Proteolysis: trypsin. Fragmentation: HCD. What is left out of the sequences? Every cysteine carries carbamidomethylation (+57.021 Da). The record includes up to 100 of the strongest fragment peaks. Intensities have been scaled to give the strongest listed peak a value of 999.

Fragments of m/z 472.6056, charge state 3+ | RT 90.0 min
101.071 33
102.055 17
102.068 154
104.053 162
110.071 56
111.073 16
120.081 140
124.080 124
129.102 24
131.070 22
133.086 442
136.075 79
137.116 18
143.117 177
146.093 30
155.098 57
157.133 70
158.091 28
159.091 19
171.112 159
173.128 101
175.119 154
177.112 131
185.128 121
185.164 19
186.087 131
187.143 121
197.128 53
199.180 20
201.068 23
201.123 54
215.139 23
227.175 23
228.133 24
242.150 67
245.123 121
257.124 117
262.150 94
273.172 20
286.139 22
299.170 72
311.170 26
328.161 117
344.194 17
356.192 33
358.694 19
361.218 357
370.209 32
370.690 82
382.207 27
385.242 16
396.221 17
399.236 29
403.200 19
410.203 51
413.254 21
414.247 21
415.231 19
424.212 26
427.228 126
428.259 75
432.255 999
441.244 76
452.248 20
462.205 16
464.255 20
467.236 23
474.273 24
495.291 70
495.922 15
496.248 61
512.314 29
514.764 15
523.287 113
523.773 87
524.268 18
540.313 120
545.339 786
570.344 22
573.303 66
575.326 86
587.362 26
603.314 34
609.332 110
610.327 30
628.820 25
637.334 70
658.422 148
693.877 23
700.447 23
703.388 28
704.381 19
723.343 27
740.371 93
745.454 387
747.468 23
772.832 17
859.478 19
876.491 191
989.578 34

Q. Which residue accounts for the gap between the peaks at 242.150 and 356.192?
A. The interval measures 114.042 and matches asparagine (N), residue mass 114.043.

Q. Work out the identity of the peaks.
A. 175.119 = y(1) +R; 262.150 = y(2) +S; 361.218 = y(3) +V; 432.255 = y(4) +A; 545.339 = y(5) +L; 273.172 = y(5)(2+); 658.422 = y(6) +L; 745.454 = y(7) +S; 876.491 = y(8) +M; 989.578 = y(9) +L; 495.291 = y(9)(2+); 171.112 = b(2) +VA; 242.150 = b(3) +A; 356.192 = b(4) +N; 427.228 = b(5) +A; 540.313 = b(6) +L; 158.091 = y(1)-17; 245.123 = y(2)-17; 344.194 = y(3)-17; 414.247 = y(4)-18; 415.231 = y(4)-17; 410.203 = b(5)-17; 523.287 = b(6)-17; 740.371 = b(8)-18; 143.117 = a(2); 399.236 = a(5); 512.314 = a(6); 157.133 = int AL-28; 173.128 = int SL-28; 185.128 = int AL; 186.087 = int AN; 199.180 = int LL-28; 201.123 = int SL; 227.175 = int LL; 257.124 = int AAN; 299.170 = int NAL; 328.161 = int AANA; 370.209 = int ANAL; 385.242 = int SLLA; 403.200 = int ALMS; 104.053 = imm(M)

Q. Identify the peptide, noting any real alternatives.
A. VAANALMSLLAVSR 0.99

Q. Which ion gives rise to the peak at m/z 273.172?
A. m/z 273.172 corresponds to y(5)(2+), i.e. the last 5 residues (LAVSR), charge 2+.